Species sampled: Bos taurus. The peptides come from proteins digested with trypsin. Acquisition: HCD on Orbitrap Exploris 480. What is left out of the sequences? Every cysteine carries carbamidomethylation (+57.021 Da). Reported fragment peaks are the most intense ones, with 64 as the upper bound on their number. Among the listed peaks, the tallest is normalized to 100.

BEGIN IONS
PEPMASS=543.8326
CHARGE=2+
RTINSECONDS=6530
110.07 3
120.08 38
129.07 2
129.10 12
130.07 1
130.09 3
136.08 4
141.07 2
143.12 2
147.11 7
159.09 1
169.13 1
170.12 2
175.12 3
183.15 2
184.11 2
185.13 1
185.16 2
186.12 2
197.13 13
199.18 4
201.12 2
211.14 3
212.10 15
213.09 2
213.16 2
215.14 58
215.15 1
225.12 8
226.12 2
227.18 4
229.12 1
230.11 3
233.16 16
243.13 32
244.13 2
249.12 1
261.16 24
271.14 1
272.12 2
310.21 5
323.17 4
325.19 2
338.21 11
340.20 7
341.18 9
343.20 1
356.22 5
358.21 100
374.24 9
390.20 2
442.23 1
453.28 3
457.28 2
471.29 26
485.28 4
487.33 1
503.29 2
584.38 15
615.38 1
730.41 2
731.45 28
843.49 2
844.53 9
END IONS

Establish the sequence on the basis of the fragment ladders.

Since the precursor at m/z 543.8326 has charge 2+, its neutral mass is 1085.651 Da.

y series, read from the C-terminus, starting from water plus a proton (19.018):
y1 147.11: +128.09 = K
y2 261.16: +114.05 = N
y3 358.21: +97.05 = P
y4 471.29: +113.08 = L/I
y5 584.38: +113.09 = L/I
y6 731.45: +147.07 = F
y7 844.53: +113.08 = L/I
Between the last y ion and the whole peptide (MH+): 242.13 = a mass that would fit E + L/I, or K + N

We read the b series from the N-terminus, starting from a proton (1.007):
b2 243.13: +242.12 = a mass that would fit E + L/I, or K + N
b3 356.22: +113.09 = L/I
b4 503.29: +147.07 = F

Combined: [242.12]LFLLPNK. These steps give only the mass of each gap. L = Leu or Ile.

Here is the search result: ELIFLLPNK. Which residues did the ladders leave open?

242.12 Da is EL, whose residues add up to 242.127.
Total: 1085.648 Da calculated, 1085.651 Da from the precursor.

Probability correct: 99%
Marked peaks: 358.21: y3+; 215.14: a2+; 120.08: immonium F; 243.13: b2+; 731.45: y6+; 471.29: y4+; 261.16: y2+; 212.10: int. PN; 584.38: y5+; 129.10: y1-H2O+; 338.21: b3-H2O+; 341.18: y3-NH3+; 844.53: y7+; 374.24: int. LIF; 225.12: b2-H2O+; 340.20: y3-H2O+; 147.11: y1+; 356.22: b3+; 485.28: b4-H2O+; 227.18: int. LI; 199.18: int. LI-CO; 453.28: y4-H2O+; 211.14: int. LP; 130.09: y1-NH3+; 183.15: int. LP-CO; 184.11: int. PN-CO; 503.29: b4+; 244.13: y2-NH3+; 325.19: int. LPN; 487.33: int. LIFL